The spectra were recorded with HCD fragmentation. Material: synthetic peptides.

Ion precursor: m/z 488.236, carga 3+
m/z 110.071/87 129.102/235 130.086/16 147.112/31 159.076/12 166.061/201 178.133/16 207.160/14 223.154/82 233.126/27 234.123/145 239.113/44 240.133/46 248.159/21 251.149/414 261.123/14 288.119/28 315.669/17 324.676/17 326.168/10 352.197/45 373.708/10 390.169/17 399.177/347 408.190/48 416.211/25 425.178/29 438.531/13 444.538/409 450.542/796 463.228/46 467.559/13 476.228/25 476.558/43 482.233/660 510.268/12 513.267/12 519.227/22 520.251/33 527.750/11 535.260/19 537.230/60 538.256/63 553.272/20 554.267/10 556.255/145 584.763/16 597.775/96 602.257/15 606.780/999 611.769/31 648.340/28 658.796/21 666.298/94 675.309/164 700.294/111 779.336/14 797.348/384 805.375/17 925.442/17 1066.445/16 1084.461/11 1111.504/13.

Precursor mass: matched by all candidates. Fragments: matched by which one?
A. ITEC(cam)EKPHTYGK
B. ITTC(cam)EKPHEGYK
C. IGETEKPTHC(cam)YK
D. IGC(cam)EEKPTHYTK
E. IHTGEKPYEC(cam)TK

Answer: E, IHTGEKPYEC(cam)TK.

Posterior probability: 99%
Identified fragments: y10++ (606.780), y11+++ (450.542), precursor-H2O+++ (482.233), b2 (251.149), y6 (797.348), y6++ (399.177), y1-H2O (129.102), y11++ (675.309), y9++ (556.255), y5 (700.294), y10-H2O++ (597.775), y11-H2O++ (666.298), imm H (110.071), a2 (223.154), b5 (538.256), y4 (537.230), y3 (408.190), y7++ (463.228), b3 (352.197), internal-HT (239.113), b5-H2O (520.251), y1 (147.112), internal-HTGE (425.178), internal-TGE (288.119), b6-H2O (648.340), internal-PY-CO (233.126), internal-TGEK (416.211), y4-H2O (519.227), b11++ (658.796), y2 (248.159), y7 (925.442), b6-H2O++ (324.676), y6-H2O++ (390.169), y1-NH3 (130.086), internal-PY (261.123), y6-H2O (779.336), y9 (1111.504), a5 (510.268), internal-TG (159.076), y8++ (527.750)